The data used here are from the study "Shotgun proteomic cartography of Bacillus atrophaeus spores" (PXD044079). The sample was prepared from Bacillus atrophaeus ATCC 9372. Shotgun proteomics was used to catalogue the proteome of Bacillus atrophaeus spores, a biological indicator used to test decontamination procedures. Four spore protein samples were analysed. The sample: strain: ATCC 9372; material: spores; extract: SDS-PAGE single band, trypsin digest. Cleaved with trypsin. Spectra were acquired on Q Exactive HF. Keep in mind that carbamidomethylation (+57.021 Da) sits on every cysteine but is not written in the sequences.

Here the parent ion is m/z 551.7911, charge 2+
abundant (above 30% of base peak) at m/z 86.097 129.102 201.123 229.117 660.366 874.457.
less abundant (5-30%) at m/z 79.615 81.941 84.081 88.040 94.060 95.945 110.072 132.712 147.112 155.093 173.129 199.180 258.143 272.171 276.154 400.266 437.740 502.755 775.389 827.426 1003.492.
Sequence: VEVDIRDEK [99%]
PTMs: none
Chemical formula: C46H79N13O18
Monoisotopic mass: 1101.5666 Da
Mass error: +0.9 ppm
Explained intensity: 72%
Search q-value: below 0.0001
Source protein: Threonine--tRNA ligase (thrS, A0ABM5LZS5)
Location: 578-586
Protein's organism: Bacillus atrophaeus
Order not shown by the fragments: I5-D7
Annotated peaks:
84.08  K-NH3 immonium
86.10  L/I immonium
88.04  D immonium
129.10  y1-H2O+
147.11  y1+
201.12  a2+
229.12  b2+
258.14  y2-H2O+
276.15  y2+
660.37  y5+
775.39  y6+
827.43  b7+
874.46  y7+
1003.49  y8+